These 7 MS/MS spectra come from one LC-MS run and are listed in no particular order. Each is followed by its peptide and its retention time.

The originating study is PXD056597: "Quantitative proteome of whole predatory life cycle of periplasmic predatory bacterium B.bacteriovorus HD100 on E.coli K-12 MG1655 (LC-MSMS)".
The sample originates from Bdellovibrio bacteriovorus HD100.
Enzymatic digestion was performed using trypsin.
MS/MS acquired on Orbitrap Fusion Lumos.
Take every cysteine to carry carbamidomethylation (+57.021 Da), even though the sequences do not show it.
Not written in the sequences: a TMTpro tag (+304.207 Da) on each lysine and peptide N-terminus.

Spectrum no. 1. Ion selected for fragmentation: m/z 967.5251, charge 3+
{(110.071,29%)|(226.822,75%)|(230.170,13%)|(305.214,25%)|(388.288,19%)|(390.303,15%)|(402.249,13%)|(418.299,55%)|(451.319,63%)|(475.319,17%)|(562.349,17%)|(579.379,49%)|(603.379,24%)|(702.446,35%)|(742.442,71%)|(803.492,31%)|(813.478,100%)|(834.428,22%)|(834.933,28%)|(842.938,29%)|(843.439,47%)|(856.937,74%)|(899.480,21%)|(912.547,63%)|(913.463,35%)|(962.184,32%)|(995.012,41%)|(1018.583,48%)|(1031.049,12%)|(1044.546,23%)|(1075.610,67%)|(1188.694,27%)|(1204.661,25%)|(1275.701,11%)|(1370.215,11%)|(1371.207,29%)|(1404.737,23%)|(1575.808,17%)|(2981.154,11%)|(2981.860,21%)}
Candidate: IGQVTSQWAEGNHLYVAYQK
Probability correct: 0.99
Annotation:
m/z 110.07: imm(H)
m/z 305.21: whole tag
m/z 390.30: a1
m/z 418.30: b1
m/z 451.32: y1
m/z 475.32: b2
m/z 562.35: y2-NH3
m/z 579.38: y2
m/z 603.38: b3
m/z 702.45: b4
m/z 742.44: y3
m/z 803.49: b5
m/z 813.48: y4
m/z 856.94: b13²⁺
m/z 912.55: y5
m/z 995.01: b15²⁺
m/z 1018.58: b7
m/z 1044.55: b16²⁺
m/z 1075.61: y6
m/z 1188.69: y7
m/z 1204.66: b8
m/z 1275.70: b9
m/z 1404.74: b10
m/z 1575.81: b12
Elution time: 75.8 minutes

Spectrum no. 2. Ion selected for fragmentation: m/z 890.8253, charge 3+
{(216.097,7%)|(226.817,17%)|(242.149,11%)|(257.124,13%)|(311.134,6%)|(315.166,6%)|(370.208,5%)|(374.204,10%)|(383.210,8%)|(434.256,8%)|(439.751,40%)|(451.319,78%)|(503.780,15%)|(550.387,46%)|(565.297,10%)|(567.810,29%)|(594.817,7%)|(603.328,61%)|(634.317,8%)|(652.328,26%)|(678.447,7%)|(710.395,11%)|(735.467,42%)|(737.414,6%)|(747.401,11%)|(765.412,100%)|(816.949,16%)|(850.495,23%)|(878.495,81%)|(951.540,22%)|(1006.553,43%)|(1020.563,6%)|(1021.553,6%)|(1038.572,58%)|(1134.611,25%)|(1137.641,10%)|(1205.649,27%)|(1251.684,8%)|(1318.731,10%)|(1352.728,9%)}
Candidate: EMSLLQQALTNVSTDGQVK
Probability correct: 0.99
Annotation:
m/z 216.10: internal TN
m/z 242.15: internal LQ
m/z 257.12: internal QQ
m/z 315.17: internal TNV
m/z 370.21: internal LQQ
m/z 434.26: b1
m/z 451.32: y1
m/z 550.39: y2
m/z 565.30: b2
m/z 634.32: b3-H2O
m/z 652.33: b3
m/z 678.45: y3
m/z 735.47: y4
m/z 737.41: a4
m/z 747.40: b4-H2O
m/z 765.41: b4
m/z 850.50: y5
m/z 878.50: b5
m/z 951.54: y6
m/z 1006.55: b6
m/z 1020.56: y7-H2O
m/z 1021.55: y7-NH3
m/z 1038.57: y7
m/z 1134.61: b7
m/z 1137.64: y8
m/z 1205.65: b8
m/z 1251.68: y9
m/z 1318.73: b9
m/z 1352.73: y10
Elution time: 88.2 minutes

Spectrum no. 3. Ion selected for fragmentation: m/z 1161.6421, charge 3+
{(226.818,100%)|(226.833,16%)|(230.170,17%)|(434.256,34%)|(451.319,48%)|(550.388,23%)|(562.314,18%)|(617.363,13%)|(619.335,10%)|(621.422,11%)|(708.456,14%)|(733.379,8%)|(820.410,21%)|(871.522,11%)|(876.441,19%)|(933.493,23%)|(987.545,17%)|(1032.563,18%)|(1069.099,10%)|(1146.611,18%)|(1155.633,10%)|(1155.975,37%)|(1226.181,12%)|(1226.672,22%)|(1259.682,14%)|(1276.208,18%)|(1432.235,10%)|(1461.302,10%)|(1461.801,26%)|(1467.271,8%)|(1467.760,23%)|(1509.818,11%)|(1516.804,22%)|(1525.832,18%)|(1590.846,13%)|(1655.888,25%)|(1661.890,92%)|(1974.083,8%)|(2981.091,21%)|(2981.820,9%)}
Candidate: EQGGGSIVNISSTLGLRPQGPTSAYSAVK
Probability correct: 0.99
Annotation:
m/z 434.26: b1
m/z 451.32: y1
m/z 550.39: y2
m/z 562.31: b2
m/z 619.34: b3
m/z 621.42: y3
m/z 708.46: y4
m/z 733.38: b5
m/z 820.41: b6
m/z 871.52: y5
m/z 933.49: b7
m/z 987.55: b17²⁺
m/z 1032.56: b8
m/z 1069.10: y18²⁺
m/z 1146.61: b9
m/z 1155.63: prec-H2O³⁺
m/z 1155.98: prec-H2O³⁺ 13C
m/z 1226.18: y21²⁺
m/z 1226.67: y21²⁺ 13C
m/z 1259.68: b10
m/z 1461.30: y27²⁺
m/z 1461.80: y27²⁺ 13C
m/z 1467.27: b27²⁺
m/z 1509.82: y12
m/z 1516.80: b28²⁺
m/z 1974.08: b17
Elution time: 78.1 minutes

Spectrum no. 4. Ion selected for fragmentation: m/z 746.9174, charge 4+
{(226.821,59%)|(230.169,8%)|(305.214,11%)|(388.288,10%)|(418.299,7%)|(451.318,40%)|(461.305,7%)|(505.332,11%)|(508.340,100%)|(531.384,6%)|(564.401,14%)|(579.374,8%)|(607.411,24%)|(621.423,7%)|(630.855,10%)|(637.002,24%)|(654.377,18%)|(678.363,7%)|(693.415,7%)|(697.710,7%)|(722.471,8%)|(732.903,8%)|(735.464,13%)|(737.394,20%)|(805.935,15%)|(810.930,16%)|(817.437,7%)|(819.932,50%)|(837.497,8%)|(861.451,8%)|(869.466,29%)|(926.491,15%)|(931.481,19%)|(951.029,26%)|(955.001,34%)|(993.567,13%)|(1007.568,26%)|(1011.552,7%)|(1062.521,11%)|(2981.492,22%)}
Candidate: KYGTSDSGSFVNGLLDQVGK
Probability correct: 0.99
Annotation:
m/z 305.21: whole tag
m/z 451.32: y1
m/z 508.34: y2
m/z 607.41: y3
m/z 630.86: b6²⁺
m/z 735.46: y4
m/z 737.39: b9-H2O²⁺
m/z 810.93: b10-H2O²⁺
m/z 819.93: b10²⁺
m/z 869.47: b11²⁺
m/z 926.49: b12²⁺
m/z 955.00: b13²⁺
m/z 1011.55: b14²⁺
Probable second peptide in the scan: TTFYNMQLVDTGLK, 3+, precursor 747.08. Ions: y2 564.40, y3 621.42, b3 654.38, y4 722.47, b4 817.44, y5 837.50, b5 931.48, b6 1062.52
Elution time: 82.8 minutes

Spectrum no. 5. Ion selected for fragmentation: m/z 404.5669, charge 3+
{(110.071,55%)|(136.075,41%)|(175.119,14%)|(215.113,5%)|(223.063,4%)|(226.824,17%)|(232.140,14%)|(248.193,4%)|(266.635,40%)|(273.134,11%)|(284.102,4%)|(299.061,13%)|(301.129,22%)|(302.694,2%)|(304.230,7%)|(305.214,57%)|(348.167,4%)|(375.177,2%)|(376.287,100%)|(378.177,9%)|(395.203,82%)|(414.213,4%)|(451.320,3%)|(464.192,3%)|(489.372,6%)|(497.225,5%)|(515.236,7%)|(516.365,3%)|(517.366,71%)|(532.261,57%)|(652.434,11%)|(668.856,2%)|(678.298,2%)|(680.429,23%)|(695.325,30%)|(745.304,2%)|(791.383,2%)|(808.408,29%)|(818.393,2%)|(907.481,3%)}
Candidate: VLYHYGR
Probability correct: 0.99
Annotation:
m/z 110.07: imm(H)
m/z 136.08: imm(Y)
m/z 175.12: y1
m/z 215.11: y2-NH3
m/z 232.14: y2
m/z 266.64: y4²⁺
m/z 273.13: internal YH-CO
m/z 301.13: internal YH
m/z 305.21: whole tag
m/z 348.17: y5²⁺
m/z 376.29: a1
m/z 378.18: y3-NH3
m/z 395.20: y3
m/z 414.21: internal LYH
m/z 464.19: internal YHY
m/z 489.37: a2
m/z 515.24: y4-NH3
m/z 517.37: b2
m/z 532.26: y4
m/z 652.43: a3
m/z 678.30: y5-NH3
m/z 680.43: b3
m/z 695.33: y5
m/z 791.38: y6-NH3
m/z 808.41: y6
Elution time: 46.7 minutes

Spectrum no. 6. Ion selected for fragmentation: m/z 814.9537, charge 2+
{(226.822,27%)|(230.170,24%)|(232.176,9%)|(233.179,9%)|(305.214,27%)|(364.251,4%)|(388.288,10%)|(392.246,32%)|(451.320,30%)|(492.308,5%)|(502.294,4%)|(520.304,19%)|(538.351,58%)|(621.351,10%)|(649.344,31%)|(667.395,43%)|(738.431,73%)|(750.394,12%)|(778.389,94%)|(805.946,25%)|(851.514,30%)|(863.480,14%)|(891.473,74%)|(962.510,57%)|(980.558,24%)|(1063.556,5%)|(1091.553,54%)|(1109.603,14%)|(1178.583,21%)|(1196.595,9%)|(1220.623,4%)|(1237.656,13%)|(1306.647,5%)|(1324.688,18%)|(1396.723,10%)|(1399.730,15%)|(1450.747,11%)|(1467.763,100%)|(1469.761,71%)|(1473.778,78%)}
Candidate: SQEEIAESK
Probability correct: 0.99
Annotation:
m/z 305.21: whole tag
m/z 364.25: a1
m/z 392.25: b1
m/z 451.32: y1
m/z 492.31: a2
m/z 502.29: b2-H2O
m/z 520.30: b2
m/z 538.35: y2
m/z 621.35: a3
m/z 649.34: b3
m/z 667.40: y3
m/z 738.43: y4
m/z 750.39: a4
m/z 778.39: b4
m/z 805.95: prec-H2O²⁺
m/z 851.51: y5
m/z 863.48: a5
m/z 891.47: b5
m/z 962.51: b6
m/z 980.56: y6
m/z 1063.56: a7
m/z 1091.55: b7
m/z 1109.60: y7
m/z 1178.58: b8
m/z 1220.62: y8-NH3
m/z 1237.66: y8
Elution time: 43.0 minutes

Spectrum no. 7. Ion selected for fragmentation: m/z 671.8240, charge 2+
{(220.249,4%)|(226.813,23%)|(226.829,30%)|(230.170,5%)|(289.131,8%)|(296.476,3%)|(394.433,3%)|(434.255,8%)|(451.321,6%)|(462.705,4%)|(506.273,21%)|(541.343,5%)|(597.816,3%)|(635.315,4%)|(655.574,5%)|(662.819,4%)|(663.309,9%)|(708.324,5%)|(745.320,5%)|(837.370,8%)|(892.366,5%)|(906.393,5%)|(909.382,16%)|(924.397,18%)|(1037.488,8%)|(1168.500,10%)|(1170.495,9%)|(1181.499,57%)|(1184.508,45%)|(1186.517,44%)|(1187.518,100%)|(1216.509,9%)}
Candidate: ENCESLMR
Probability correct: 0.99
Annotation:
m/z 289.13: y2-NH3
m/z 434.26: b1
m/z 506.27: y4
m/z 635.32: y5
m/z 662.82: prec-H2O²⁺
m/z 663.31: prec-NH3²⁺
m/z 708.32: b3
m/z 837.37: b4
m/z 892.37: y7-NH3
m/z 906.39: b5-H2O
m/z 909.38: y7
m/z 924.40: b5
m/z 1037.49: b6
Elution time: 41.9 minutes